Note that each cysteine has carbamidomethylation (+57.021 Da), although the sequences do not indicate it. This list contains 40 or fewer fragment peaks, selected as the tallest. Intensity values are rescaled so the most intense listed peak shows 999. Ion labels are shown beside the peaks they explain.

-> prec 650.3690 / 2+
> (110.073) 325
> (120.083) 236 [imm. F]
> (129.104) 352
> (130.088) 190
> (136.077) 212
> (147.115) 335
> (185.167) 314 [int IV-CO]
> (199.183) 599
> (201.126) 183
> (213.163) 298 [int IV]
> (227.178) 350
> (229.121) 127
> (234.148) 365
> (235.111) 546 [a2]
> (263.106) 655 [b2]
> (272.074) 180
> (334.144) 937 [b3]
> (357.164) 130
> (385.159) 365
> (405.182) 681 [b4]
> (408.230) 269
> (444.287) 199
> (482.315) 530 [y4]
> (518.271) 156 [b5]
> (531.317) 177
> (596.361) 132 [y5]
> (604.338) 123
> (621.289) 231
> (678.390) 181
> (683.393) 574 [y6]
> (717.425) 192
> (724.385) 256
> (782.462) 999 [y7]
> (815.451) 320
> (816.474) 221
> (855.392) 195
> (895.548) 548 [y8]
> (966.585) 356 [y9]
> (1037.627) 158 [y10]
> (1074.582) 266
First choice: DFAAIVSNPPIR
Chance of being right: 90%
Competing matches: n/a
Modifications: none
Formula: C59H94N16O17
Monoisotopic mass: 1298.6983 Da
Explained intensity: 53%
Backbone bonds with an ion: 7 of 11
Source protein: Class I SAM-dependent methyltransferase (RAK27_12575, A0AAW9K4J4)
Residues: 126-137
Organism: Carnobacterium maltaromaticum
Neutral mass: 1298.723 Da
Residues whose order the peaks leave open: D1-F2, P9-R12

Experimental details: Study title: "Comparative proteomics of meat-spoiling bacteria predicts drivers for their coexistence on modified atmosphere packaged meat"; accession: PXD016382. Sample conditions: material: bacterial cells; medium: meat simulation medium; time: exponential growth phase. Enzyme used for proteolysis: trypsin. Tandem mass spectra were obtained on Q Exactive HF-X by means of HCD fragmentation.